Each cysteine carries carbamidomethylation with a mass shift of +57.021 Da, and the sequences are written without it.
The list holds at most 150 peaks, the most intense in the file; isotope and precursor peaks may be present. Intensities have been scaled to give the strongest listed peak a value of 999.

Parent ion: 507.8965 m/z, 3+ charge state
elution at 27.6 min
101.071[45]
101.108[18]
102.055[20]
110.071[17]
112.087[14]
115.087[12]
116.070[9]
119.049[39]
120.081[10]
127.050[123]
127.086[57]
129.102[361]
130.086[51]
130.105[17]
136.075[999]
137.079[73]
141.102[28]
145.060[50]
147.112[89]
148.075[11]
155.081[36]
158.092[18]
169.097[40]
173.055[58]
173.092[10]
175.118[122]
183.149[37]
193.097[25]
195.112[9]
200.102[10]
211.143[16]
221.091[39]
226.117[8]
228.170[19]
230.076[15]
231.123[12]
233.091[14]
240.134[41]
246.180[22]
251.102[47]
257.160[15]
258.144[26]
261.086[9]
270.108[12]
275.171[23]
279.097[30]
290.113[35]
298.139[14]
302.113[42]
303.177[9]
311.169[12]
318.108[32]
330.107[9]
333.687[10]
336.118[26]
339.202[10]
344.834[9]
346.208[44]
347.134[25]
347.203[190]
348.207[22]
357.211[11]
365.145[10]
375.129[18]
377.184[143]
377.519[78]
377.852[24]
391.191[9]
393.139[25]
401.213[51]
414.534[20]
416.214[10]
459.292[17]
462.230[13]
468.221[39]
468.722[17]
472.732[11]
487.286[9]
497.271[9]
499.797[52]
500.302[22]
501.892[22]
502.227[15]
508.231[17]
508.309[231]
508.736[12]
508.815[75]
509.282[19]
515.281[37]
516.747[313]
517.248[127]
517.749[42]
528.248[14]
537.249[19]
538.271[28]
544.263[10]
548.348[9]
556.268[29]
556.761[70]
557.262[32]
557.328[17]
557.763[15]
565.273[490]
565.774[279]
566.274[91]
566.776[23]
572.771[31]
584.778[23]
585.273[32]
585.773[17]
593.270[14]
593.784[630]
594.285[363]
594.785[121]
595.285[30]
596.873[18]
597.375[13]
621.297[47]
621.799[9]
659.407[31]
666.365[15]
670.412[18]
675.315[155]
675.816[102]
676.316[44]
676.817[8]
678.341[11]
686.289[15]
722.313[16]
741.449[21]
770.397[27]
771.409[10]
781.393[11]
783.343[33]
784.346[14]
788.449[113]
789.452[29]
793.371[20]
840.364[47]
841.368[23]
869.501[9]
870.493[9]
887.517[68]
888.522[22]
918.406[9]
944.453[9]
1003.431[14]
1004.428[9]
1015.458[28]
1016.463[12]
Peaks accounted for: 175.118 y1, 347.203 y3, 462.230 y4, 593.270 y5, 722.313 y6, 468.221 y8^2, 516.747 y9^2, 565.273 y10^2, 593.784 y11^2, 675.315 y12^2, 173.055 b2, 336.118 b3, 393.139 b4, 158.092 y1-17, 918.406 y8-17, 1015.458 y9-17, 556.268 y10-18^2, 556.761 y10-17^2, 584.778 y11-18^2, 585.273 y11-17^2, 318.108 b3-18, 375.129 b4-18, 783.343 b8-17, 145.060 a2, 365.145 a4, 501.892 precursor-18^3, 127.086 internal GP-28, 155.081 internal GP, 173.092 internal TA, 193.097 internal YG-28, 195.112 internal PP, 221.091 internal YG, 251.102 internal DY-28, 279.097 internal DY, 686.289 internal PGREMD, 102.055 imm. E, 112.087 imm. R-17, 136.075 imm. Y, 137.079 imm. Y isotope, 348.207 y3 isotope, 468.722 y8^2 isotope, 502.227 precursor-18^3 isotope, 517.248 y9^2 isotope, 517.749 y9^2 2nd isotope, 557.262 y10-17^2 isotope, 557.763 y10-17^2 2nd isotope, 565.774 y10^2 isotope, 566.274 y10^2 2nd isotope, 566.776 y10^2 3rd isotope, 585.773 y11-17^2 isotope, 594.285 y11^2 isotope, 594.785 y11^2 2nd isotope, 595.285 y11^2 3rd isotope, 675.816 y12^2 isotope, 676.316 y12^2 2nd isotope, 676.817 y12^2 3rd isotope, 784.346 b8-17 isotope, 1016.463 y9-17 isotope
Top candidate: GDYGPPGREMDTAR - very high, 99%
Mods: none | Formula: C62H96N20O23S | Theoretical neutral mass: 1520.6678 Da | Matched intensity: 64% | Bonds covered: 10 of 13 | Protein: Cleavage and polyadenylation specificity factor subunit 6 (CPSF6, Q16630) | Neutral mass: 1520.668 Da

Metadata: In terms of species, the sample is from Homo sapiens. The sample: method: strong cation exchange fractionation; extract: strong cation exchange peptide fraction; fraction: SCX fraction 5. Proteolysis: trypsin. Ion dissociation was performed by HCD.